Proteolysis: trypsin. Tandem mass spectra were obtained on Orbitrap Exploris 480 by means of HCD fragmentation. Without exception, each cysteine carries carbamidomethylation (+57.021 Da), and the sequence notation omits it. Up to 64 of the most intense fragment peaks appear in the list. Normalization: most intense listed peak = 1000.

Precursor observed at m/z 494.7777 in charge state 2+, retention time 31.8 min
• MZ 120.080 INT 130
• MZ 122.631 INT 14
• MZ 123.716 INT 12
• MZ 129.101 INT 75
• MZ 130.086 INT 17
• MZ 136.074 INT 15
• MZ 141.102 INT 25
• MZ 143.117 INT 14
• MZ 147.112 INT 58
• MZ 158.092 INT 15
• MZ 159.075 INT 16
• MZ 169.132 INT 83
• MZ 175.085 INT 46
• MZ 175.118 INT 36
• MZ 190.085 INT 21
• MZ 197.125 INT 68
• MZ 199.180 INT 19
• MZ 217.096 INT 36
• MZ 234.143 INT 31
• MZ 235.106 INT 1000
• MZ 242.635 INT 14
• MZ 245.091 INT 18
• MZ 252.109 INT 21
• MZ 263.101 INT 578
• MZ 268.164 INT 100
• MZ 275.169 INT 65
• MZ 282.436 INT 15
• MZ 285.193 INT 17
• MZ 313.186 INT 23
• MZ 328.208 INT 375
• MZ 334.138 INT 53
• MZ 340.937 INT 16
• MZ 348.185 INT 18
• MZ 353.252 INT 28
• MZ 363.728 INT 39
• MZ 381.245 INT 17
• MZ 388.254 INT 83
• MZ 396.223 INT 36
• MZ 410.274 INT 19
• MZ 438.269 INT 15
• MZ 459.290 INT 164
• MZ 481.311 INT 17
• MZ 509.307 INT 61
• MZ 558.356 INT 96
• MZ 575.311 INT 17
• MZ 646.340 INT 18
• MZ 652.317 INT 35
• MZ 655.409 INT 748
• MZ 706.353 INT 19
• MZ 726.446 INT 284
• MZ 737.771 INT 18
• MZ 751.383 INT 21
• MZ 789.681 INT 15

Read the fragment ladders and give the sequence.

With m/z 494.7777 and charge 2+, the precursor has a neutral mass of 987.541 Da.

Series: y; read from: C-terminus; start: water plus a proton (19.018):
y1 147.112: +128.094 = K
y(n) 275.169: +128.057 = a gap (could be Q, or A + G, in either order)
y(n) 388.254: +113.085 = L/I
y(n) 459.290: +71.036 = A
y(n) 558.356: +99.066 = V
y(n) 655.409: +97.053 = P
y(n) 726.446: +71.037 = A
Difference between MH+ and the last y ion: 262.10 = a gap (could be D + F, in either order)

In the b series, reading runs from the N-terminus and begins at a proton (1.007):
b2 263.101: +262.094 = a gap (could be D + F, or M + M, in either order)
b3 334.138: +71.037 = A

These singly charged ions give only part of the sequence: {262.094}APVAL{128.057}K. Read L as L or I.

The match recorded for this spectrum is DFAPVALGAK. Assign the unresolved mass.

- DF: calculated 262.095, observed 262.094
- GA: calculated 128.059, observed 128.057
Its calculated mass is 987.539 Da, and the precursor gives 987.541.

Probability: 0.99
Matched peaks:
y1	147.112
y3	275.169
y4	388.254
y5	459.290
y6	558.356
y7	655.409
y7++	328.208
y8	726.446
y8++	363.728
b2	263.101
b3	334.138
y1-H2O	129.101
y1-NH3	130.086
b2-H2O	245.091
a2	235.106
internal PV-CO	169.132
internal PV	197.125
internal APV	268.164
internal ALGA	313.186
internal PVAL	381.245
internal PVALG	438.269
internal PVALGA	509.307
imm F	120.080